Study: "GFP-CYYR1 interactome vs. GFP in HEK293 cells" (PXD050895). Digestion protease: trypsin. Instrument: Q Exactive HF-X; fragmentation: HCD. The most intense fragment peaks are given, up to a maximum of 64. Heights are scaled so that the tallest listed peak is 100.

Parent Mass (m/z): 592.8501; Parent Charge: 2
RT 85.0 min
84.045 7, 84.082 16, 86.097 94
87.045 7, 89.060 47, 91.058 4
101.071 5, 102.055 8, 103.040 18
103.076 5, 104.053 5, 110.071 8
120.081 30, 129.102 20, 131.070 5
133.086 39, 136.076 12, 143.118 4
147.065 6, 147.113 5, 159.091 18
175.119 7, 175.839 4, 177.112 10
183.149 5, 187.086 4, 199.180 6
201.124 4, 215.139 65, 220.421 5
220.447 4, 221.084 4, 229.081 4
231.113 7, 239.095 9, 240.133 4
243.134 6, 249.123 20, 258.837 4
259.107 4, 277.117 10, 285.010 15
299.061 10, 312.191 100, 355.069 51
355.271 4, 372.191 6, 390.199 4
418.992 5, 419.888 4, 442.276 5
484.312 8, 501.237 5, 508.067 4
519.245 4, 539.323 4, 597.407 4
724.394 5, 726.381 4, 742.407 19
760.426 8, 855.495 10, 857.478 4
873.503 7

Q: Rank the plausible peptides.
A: EFLEKLLPPV, 99%

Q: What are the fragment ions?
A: E-H2O immonium at 84.045; K-NH3 immonium at 84.082; L/I immonium at 86.097; a1+ at 102.055; F immonium at 120.081; y2+ at 215.139; int. LE at 243.134; a2+ at 249.123; b2-H2O+ at 259.107; b2+ at 277.117; y3+ at 312.191; int. KLL at 355.271; b3-H2O+ at 372.191; b3+ at 390.199; int. LEKL at 484.312; b4-H2O+ at 501.237; b4+ at 519.245; b6-H2O+ at 742.407; b6+ at 760.426; b7-H2O+ at 855.495; b7+ at 873.503

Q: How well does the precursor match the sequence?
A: A theoretical m/z of 592.8499 puts the error at +0.3 ppm.

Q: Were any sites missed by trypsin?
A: 1, namely after K5.

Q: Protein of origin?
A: Acyl-protein thioesterase 2 (LYPLA2, O95372), residues 222 to 231.